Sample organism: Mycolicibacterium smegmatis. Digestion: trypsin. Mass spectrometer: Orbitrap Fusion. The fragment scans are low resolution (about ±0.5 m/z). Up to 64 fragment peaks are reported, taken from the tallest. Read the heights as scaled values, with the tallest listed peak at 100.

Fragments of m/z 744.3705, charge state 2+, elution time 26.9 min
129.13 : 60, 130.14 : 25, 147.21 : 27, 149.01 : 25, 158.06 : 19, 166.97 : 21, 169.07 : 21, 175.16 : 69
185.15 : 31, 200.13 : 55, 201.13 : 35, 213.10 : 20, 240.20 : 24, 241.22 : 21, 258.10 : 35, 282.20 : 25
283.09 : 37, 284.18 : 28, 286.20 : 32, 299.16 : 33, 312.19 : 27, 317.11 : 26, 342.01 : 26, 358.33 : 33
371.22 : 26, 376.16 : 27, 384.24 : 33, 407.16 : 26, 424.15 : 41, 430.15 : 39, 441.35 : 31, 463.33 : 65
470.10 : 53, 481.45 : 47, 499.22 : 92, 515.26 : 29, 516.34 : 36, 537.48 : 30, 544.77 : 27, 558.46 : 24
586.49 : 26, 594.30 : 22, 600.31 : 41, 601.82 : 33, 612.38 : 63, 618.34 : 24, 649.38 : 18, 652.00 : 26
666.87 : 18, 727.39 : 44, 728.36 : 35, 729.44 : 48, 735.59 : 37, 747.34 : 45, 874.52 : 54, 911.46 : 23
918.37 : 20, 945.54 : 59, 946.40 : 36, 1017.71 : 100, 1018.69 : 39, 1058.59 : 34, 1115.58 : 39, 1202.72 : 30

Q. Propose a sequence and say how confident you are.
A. GDLSGLAKPGESNDK - confident

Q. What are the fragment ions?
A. 147.21 = y1; 376.16 = y3; 463.33 = y4; 649.38 = y6; 874.52 = y8; 945.54 = y9; 1058.59 = y10; 1115.58 = y11; 558.46 = y11²⁺; 1202.72 = y12; 601.82 = y12²⁺; 286.20 = b3; 430.15 = b5; 129.13 = y1-H2O; 258.10 = a3; 515.26 = a6; 735.59 = precursor-H2O²⁺; 946.40 = y9 13C

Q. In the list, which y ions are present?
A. y1, y3, y4, y6, y8, y9, y10, y11 and y12.